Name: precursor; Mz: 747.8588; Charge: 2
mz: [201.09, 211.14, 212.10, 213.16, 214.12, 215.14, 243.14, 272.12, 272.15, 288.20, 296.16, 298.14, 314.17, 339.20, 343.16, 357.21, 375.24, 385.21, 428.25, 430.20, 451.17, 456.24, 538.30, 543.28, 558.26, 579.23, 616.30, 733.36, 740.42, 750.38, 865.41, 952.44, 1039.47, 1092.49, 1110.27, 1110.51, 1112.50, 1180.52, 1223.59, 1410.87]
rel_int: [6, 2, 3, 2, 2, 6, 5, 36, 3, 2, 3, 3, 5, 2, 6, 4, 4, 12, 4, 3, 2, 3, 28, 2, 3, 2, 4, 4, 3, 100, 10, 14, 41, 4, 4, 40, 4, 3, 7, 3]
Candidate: AAELASSDPDYSIR
Estimated probability: 99%
Competing matches: none
Mods: none | Molecular formula: C63H99N17O25 | Calculated monoisotopic mass: 1493.6998 Da | Precursor error: +2.2 ppm | Backbone bonds with an ion: 9 of 13 | Order not fixed by the main ion series: A1-E3, P9-D10, I13-R14
Interpreted peaks: internal AE at 201.09, internal EL-CO at 215.14, internal EL at 243.14, b3 at 272.12, y2 at 288.20, internal AEL-H2O at 296.16, internal AEL at 314.17, a4 at 357.21, y3 at 375.24, b4 at 385.21, a5 at 428.25, b5 at 456.24, y4 at 538.30, b6 at 543.28, y6-NH3 at 733.36, y6 at 750.38, y7 at 865.41, y8 at 952.44, y9 at 1039.47, y10-H2O at 1092.49, y10 at 1110.51, y11 at 1223.59

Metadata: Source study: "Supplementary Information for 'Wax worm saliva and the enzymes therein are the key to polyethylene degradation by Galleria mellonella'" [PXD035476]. The sample was obtained from Galleria mellonella. Sample conditions: material: saliva; time: larva; medium: beeswax. Proteins were proteolysed with trypsin. Spectrometer: Q Exactive HF.